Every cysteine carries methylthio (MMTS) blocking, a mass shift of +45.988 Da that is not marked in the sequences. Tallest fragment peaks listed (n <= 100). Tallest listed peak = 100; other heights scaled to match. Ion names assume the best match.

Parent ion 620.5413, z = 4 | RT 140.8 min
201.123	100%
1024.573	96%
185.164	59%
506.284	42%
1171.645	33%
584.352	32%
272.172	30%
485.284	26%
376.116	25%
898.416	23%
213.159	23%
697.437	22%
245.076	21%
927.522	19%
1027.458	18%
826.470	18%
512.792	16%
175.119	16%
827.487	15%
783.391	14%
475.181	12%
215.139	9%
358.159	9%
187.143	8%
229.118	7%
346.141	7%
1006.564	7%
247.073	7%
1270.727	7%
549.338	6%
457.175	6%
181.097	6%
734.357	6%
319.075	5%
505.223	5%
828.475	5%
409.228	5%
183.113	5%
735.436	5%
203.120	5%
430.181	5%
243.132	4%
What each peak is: 201.123 [a2], 506.284 [y4], 272.172 [y2], 898.416 [y7], 1027.458 [y8], 175.119 [y1], 783.391 [y6], 358.159 [int. IED], 229.118 [b2], 505.223 [y8-H2O++], 409.228 [y3]
Call: DIDDFKLTDFEIEDYNPHPR [0.90]
Chemical formula: C111H159N27O38
Mass error: +0.9 ppm
Intensity explained: 34%
Cleavages seen: 8 of 19
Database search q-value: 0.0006
Organism: Saccharomyces cerevisiae
Neutral mass: 2478.136 Da
Residues whose order the peaks leave open: D1-I2, D3-I12, Y15-N16

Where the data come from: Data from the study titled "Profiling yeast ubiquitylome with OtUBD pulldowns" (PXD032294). Sample from Saccharomyces cerevisiae. Proteolysis was carried out with trypsin. Which instrument? Q Exactive.